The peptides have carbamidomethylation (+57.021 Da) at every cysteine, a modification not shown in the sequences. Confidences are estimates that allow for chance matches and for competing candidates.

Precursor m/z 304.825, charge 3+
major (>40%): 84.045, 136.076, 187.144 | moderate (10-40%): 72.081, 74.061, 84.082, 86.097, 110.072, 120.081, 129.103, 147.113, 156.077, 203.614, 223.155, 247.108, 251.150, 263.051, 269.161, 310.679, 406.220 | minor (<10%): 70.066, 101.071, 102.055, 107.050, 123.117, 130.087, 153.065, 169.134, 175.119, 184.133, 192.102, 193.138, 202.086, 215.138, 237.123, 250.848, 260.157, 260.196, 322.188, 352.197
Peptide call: EYTIHIH, probability 98%
Theoretical neutral mass: 911.4501 Da | Cleavages seen: 5 of 6 | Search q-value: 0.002 | Species: Caenorhabditis elegans | Neutral mass: 911.453 Da | Specificity: one end was not made by the enzyme
Fragment assignments:
y1	156.077
y2	269.161
y3	406.220
y3(2+)	203.614
y4(2+)	260.157
y5(2+)	310.679
y2-H2O	251.150
a1	102.055
internal TIH	352.197
Imm-T	74.061
Imm-E-H2O	84.045
Imm-L/I	86.097
Imm-H	110.072
Imm-Y	136.076

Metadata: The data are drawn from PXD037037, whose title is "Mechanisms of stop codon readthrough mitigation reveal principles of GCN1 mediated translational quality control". Organisms in this study: Caenorhabditis elegans and Homo sapiens. Protease: trypsin. Instrument: Q Exactive HF, HCD.